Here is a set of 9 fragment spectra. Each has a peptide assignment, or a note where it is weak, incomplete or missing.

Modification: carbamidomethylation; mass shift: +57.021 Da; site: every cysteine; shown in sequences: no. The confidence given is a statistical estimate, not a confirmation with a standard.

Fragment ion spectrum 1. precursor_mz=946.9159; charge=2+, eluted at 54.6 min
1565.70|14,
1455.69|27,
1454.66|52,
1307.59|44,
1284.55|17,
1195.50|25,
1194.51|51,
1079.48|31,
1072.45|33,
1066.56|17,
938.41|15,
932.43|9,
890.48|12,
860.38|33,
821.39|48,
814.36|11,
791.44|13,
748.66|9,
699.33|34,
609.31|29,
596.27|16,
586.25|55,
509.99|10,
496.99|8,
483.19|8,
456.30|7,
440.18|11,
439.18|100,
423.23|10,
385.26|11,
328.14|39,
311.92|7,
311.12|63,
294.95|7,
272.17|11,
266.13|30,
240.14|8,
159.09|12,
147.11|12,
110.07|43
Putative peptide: (ac)-MHQFIDEEPDWFEK (99%)
Annotated peaks: {"y1": 147.11, "y3": 423.23, "y4": 609.31, "y6": 821.39, "y8": 1079.48, "y9": 1194.51, "y10": 1307.59, "y11": 1454.66, "b2": 311.12, "b3": 439.18, "b4": 586.25, "b5": 699.33, "b6": 814.36, "b8": 1072.45, "y7-H2O": 932.43, "y12-NH3": 1565.70, "prec-NH3^2+": 938.41, "int HQ": 266.13, "immonium H": 110.07, "immonium W": 159.09}

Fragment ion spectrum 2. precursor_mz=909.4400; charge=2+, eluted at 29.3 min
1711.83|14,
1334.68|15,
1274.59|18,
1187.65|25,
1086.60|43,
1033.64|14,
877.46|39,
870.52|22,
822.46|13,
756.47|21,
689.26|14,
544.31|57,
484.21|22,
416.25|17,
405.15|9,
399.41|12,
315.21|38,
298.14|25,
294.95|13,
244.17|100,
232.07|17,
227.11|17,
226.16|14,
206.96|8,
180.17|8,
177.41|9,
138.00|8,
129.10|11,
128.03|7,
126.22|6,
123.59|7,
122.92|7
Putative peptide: PEAGEM(ox)TSENLVQTAPK (99%)
Annotated peaks: {"y2": 244.17, "y3": 315.21, "y4": 416.25, "y5": 544.31, "y7": 756.47, "y8": 870.52, "y10": 1086.60, "y11": 1187.65, "y12": 1334.68, "b2": 227.11, "b3": 298.14, "b5": 484.21, "b12": 1274.59, "y1-H2O": 129.10, "y2-H2O": 226.16}

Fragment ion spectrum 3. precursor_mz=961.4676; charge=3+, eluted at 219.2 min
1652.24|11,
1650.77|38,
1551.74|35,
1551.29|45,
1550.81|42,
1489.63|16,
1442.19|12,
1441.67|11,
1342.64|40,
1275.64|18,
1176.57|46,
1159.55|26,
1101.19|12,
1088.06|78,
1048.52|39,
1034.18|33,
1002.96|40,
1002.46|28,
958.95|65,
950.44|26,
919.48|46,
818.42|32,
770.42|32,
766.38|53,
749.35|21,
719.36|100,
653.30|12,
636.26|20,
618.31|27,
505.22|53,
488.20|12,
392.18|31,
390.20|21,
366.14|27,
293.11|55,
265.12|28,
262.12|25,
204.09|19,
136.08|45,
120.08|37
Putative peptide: YEVFNIISPSNN(deam)GGNVQETVTIDNEK (70%); alternatively YEVFNIISPSN(deam)NGGNVQETVTIDNEK (15%); alternatively YEVFNIISPSNNGGN(deam)VQETVTIDNEK (10%)
Positional isomers that this scan does not fully resolve.
Annotated peaks (first sequence): {"y3": 390.20, "y4": 505.22, "y5": 618.31, "y6": 719.36, "y7": 818.42, "y8": 919.48, "y9": 1048.52, "y10": 1176.57, "y11": 1275.64, "y18^2+": 958.95, "y19^2+": 1002.46, "b2": 293.11, "b3": 392.18, "b5": 653.30, "b6": 766.38, "y4-NH3": 488.20, "y10-NH3": 1159.55, "y18-NH3^2+": 950.44, "b5-NH3": 636.26, "b6-NH3": 749.35, "a2": 265.12, "int FN": 262.12, "immonium F": 120.08, "immonium Y": 136.08, "y19^2+ iso1": 1002.96}

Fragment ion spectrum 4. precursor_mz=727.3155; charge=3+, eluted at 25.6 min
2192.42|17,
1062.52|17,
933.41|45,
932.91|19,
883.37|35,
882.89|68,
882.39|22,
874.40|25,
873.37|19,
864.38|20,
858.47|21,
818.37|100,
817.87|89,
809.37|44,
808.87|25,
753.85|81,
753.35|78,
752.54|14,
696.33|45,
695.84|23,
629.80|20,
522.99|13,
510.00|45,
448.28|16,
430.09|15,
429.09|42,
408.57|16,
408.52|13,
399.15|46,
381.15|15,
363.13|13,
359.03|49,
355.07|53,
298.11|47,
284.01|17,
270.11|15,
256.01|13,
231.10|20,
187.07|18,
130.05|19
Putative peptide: EGETEEDDQDSSHSSVTTVK (90%)
Annotated peaks: {"y4": 448.28, "y8": 858.47, "y13^2+": 695.84, "y14^2+": 753.35, "y15^2+": 817.87, "y16^2+": 882.39, "y17^2+": 932.91, "b2": 187.07, "y12-NH3^2+": 629.80, "y15-H2O^2+": 808.87, "y15-NH3^2+": 809.37, "b3-H2O": 298.11, "b4-H2O": 399.15, "y14^2+ iso1": 753.85, "y15^2+ iso1": 818.37}

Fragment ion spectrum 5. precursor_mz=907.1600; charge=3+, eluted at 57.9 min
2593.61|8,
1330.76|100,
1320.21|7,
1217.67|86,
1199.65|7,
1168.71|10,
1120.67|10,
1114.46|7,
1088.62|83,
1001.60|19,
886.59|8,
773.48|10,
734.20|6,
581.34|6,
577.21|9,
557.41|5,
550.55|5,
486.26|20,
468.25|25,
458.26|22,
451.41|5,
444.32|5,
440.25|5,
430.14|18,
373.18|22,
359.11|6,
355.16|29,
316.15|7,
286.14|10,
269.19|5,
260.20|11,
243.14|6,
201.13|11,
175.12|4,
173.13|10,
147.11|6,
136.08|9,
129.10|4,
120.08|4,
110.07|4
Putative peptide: (ac)-LDTYQLKSLDGLLESDLTDLAILK (90%)
Annotated peaks: {"y1": 147.11, "y2": 260.20, "y4": 444.32, "y5": 557.41, "y7": 773.48, "y9": 1001.60, "y10": 1088.62, "y11": 1217.67, "y12": 1330.76, "y1-H2O": 129.10, "y11-H2O": 1199.65, "a2": 243.14, "int SL-CO": 173.13, "int SL": 201.13, "int LDG": 286.14, "int SLD": 316.15, "int SLDG": 373.18, "immonium Y": 136.08}

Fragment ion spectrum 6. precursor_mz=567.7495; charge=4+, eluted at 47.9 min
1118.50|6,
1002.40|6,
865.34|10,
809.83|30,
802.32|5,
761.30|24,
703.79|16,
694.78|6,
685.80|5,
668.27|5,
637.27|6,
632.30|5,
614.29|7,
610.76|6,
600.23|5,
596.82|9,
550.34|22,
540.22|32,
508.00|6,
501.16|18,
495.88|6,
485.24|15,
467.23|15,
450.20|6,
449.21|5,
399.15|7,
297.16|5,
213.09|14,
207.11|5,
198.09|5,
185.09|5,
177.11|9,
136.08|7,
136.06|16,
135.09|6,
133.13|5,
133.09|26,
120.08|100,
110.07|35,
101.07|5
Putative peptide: QSVTSFPDADAFHHQVHDDD (90%)
Annotated peaks: {"y4": 501.16, "y5": 600.23, "y7": 865.34, "y8": 1002.40, "y10^2+": 610.76, "y11^2+": 668.27, "y12^2+": 703.79, "y13^2+": 761.30, "y14^2+": 809.83, "y14^3+": 540.22, "y12-H2O^2+": 694.78, "b2-H2O": 198.09, "b3-H2O": 297.16, "b5-H2O": 485.24, "b6-H2O": 632.30, "a1": 101.07, "int PD-CO": 185.09, "int PD": 213.09, "int PDAD": 399.15, "immonium H": 110.07, "immonium F": 120.08}

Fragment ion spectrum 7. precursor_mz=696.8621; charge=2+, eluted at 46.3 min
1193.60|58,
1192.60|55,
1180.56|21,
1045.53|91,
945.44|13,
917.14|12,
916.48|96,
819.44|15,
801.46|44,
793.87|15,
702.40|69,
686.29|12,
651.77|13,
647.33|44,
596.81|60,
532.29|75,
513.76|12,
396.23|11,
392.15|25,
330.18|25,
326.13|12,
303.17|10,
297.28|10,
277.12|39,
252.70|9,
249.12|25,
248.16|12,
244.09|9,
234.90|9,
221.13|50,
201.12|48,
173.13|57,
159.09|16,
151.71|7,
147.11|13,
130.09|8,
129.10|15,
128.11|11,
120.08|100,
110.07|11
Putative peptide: VTFEDVAVHFTK (99%)
Annotated peaks: {"y1": 147.11, "y2": 248.16, "y4": 532.29, "y6": 702.40, "y7": 801.46, "y8": 916.48, "y9": 1045.53, "y10": 1192.60, "y10^2+": 596.81, "y11^2+": 647.33, "b2": 201.12, "y1-H2O": 129.10, "y1-NH3": 130.09, "b3-H2O": 330.18, "a2": 173.13, "int TF-CO": 221.13, "int TF": 249.12, "int FE": 277.12, "int FED": 392.15, "immonium H": 110.07, "immonium F": 120.08, "y10 iso1": 1193.60}

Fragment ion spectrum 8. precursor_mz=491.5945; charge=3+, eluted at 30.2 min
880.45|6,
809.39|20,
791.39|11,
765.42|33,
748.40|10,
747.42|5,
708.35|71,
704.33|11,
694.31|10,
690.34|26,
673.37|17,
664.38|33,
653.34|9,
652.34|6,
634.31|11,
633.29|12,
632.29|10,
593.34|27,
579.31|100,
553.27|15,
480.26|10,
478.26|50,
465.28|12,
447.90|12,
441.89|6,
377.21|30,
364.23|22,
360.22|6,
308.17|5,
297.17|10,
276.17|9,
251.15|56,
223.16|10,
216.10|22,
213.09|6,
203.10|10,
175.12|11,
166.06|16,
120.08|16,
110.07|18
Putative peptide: IHITQATETTTTR (99%)
Annotated peaks: {"y1": 175.12, "y2": 276.17, "y3": 377.21, "y4": 478.26, "y5": 579.31, "y6": 708.35, "y7": 809.39, "y8": 880.45, "b2": 251.15, "b3": 364.23, "b4": 465.28, "b5": 593.34, "b5^2+": 297.17, "b6": 664.38, "b7": 765.42, "y6-H2O": 690.34, "y7-H2O": 791.39, "b7-H2O": 747.42, "b7-NH3": 748.40, "a2": 223.16, "int TT": 203.10, "int HITQ": 480.26, "immonium H": 110.07}

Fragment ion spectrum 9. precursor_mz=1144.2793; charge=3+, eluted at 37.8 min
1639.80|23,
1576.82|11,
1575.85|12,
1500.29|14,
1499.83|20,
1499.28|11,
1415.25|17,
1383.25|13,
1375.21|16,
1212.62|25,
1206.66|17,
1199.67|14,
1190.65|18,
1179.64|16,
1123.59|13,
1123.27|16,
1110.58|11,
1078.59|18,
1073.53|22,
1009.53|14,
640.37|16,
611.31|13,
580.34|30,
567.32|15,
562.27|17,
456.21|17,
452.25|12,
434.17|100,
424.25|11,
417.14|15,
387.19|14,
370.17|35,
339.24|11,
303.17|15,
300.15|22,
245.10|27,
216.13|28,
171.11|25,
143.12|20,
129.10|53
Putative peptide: AVESSKPLSNAQPSGPLKPVGNAKPAETLKPM(ox)GN (60%)
Annotated peaks: {"y4": 434.17, "y5": 562.27, "y10": 1073.53, "y28^2+": 1415.25, "b2": 171.11, "b3": 300.15, "b4": 387.19, "b12": 1212.62, "b24^2+": 1179.64, "y4-CH4SO": 370.17, "y4-NH3": 417.14, "y16-CH4SO": 1575.85, "y20-NH3^2+": 1009.53, "y28-CH4SO^2+": 1383.25, "b5-H2O": 456.21, "a2": 143.12, "int SSK": 303.17, "int KPL": 339.24, "int PSGPL": 452.25, "int PVGNAK": 567.32, "int PSGPLK": 580.34, "int PLSNAQ": 611.31, "int PAETLK": 640.37}

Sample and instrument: The sample was taken from Homo sapiens. The experiment used HCD for fragmentation.